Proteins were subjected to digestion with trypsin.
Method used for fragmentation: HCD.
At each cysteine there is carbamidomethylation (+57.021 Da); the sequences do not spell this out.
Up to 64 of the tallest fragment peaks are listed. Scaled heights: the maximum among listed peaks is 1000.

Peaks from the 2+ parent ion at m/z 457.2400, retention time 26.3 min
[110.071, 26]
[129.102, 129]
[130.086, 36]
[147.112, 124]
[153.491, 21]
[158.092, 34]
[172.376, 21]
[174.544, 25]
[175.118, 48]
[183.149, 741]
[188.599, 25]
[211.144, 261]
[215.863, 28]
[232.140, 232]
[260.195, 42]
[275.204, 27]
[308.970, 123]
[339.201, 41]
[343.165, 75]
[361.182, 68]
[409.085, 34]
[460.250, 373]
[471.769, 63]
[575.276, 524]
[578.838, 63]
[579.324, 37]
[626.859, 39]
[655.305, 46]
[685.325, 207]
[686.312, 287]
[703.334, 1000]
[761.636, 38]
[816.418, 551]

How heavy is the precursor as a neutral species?
912.465 Da, from (m/z − 1.00728) × 2.

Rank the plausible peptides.
1. PLQDVEGR (99%)

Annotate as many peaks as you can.
y6 at 703.334, a2 at 183.149, y7 at 816.418, y5 at 575.276, y4 at 460.250, y6-NH3 at 686.312, b2 at 211.144, y2 at 232.140, y6-H2O at 685.325, y6-H2O++ at 343.165, y3 at 361.182, y1 at 175.118, b3 at 339.201, y1-NH3 at 158.092

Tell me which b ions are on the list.
b2 and b3.

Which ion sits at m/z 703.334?
The annotation at m/z 703.334 is y6, which stands for the last 6 residues (QDVEGR), charge 1+.

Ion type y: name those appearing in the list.
y1, y2, y3, y4, y5, y6 and y7.

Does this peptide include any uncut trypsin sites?
It has none.